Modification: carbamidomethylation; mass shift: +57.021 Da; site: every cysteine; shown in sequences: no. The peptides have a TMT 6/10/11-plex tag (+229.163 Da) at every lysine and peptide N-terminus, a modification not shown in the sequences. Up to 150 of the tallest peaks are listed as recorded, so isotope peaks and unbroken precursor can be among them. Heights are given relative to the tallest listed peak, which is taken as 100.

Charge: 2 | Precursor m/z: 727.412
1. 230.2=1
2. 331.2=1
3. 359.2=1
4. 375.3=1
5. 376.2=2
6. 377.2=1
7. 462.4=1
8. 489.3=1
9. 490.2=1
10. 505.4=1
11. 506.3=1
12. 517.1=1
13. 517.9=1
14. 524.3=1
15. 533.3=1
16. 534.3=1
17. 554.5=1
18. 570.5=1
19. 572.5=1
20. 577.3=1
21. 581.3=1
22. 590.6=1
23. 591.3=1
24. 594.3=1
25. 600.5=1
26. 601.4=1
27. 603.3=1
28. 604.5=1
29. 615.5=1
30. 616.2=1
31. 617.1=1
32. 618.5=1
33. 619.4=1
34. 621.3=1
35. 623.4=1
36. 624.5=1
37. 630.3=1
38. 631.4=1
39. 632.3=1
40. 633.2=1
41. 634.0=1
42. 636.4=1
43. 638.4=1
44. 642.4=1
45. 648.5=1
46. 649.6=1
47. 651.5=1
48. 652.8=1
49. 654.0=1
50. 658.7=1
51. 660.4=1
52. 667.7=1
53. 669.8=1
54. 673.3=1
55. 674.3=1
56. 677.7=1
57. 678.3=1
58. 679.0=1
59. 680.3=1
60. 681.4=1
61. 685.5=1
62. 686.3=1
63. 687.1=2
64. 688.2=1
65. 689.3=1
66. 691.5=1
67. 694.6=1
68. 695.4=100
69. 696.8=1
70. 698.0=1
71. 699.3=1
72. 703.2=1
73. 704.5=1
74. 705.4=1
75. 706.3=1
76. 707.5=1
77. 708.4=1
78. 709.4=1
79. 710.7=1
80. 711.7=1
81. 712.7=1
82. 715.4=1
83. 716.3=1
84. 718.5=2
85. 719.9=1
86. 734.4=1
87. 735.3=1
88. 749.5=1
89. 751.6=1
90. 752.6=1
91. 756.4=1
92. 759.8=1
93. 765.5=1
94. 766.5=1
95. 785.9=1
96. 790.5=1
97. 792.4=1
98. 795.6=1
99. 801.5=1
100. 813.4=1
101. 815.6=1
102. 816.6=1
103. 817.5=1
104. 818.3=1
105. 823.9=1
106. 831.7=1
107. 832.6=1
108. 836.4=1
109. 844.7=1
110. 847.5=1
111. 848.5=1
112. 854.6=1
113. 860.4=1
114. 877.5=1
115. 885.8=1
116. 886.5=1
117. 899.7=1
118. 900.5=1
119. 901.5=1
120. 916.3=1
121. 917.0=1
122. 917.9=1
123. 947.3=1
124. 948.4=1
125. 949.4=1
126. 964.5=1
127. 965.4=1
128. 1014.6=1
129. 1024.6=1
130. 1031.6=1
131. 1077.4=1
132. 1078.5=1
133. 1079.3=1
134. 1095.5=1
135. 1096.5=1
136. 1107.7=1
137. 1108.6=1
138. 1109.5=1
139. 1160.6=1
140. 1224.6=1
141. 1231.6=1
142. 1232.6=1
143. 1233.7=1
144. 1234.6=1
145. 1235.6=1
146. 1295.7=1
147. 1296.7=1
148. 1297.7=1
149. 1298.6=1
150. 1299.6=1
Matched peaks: 376.2 [y1]; 687.1 [b4-18]; 718.5 [parent-18^2]; 377.2 [y1+i]; 688.2 [b4-18+i]
Possible identities: {"EMSQLM[+15.9949]LK": 0.90}
Elemental formula: C57[13C]8H114N12[15N]2O18S2
Theoretical neutral mass: 1452.8086 Da
Explained intensity: 5%
Cleavages seen: 1 of 7
Protein match: SWI/SNF-related matrix-associated actin-dependent regulator of chromatin subfamily A containing DEAD/H box 1 (SMARCAD1, Q9H4L7)
Order not shown by the fragments: E1-L7

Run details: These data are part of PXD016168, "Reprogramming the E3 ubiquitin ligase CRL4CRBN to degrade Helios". Sample from Homo sapiens. The protease used was trypsin. Precursors were fragmented using CID; instrument: Orbitrap Fusion Lumos. MS2 resolution: low (0.5 m/z tolerance).